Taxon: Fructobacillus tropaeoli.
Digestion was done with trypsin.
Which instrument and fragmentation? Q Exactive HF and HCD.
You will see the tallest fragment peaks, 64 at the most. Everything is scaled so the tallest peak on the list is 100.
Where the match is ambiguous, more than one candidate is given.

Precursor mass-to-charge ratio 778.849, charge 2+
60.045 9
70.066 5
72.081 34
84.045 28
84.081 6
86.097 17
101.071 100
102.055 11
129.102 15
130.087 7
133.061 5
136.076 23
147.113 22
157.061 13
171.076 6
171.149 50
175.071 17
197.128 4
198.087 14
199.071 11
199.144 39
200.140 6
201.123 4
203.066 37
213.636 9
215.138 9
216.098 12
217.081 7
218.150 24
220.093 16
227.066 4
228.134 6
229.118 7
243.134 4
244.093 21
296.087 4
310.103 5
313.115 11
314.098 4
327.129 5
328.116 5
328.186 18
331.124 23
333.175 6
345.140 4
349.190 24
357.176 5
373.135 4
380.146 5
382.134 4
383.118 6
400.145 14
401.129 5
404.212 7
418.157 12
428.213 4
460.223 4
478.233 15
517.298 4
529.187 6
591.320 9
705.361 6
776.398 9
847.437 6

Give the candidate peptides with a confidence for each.
SDQSEYAANLEMAK
Probability: 99%

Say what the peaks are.
101.071 = imm Q, 203.066 = b2, 84.045 = imm E-18, 218.150 = y2, 349.190 = y3, 331.124 = b3, 136.076 = imm Y, 147.113 = y1, 175.071 = a2, 86.097 = imm L/I, 478.233 = y4, 129.102 = y1-18, 400.145 = b4-18, 418.157 = b4, 102.055 = imm E, 313.115 = b3-18, 60.045 = a1, 591.320 = y5, 776.398 = y7, 130.087 = y1-17, 705.361 = y6, 84.081 = imm K-17, 529.187 = b5-18, 847.437 = y8, 200.140 = y2-18, 380.146 = int(SEY), 401.129 = b4-17, 327.129 = int(QSE-18), 357.176 = int(NLE), 201.123 = y2-17, 460.223 = y4-18, 428.213 = int(ANLE), 345.140 = int(QSE), 314.098 = b3-17

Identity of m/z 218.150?
The m/z 218.150 peak is y2, meaning the last 2 residues (AK), charge 1+.

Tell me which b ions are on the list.
b2, b3 and b4.

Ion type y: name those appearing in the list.
y1, y2, y3, y4, y5, y6, y7 and y8.

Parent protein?
Proline--tRNA ligase (proS, A0ABM9MRV8), residues 224 to 237.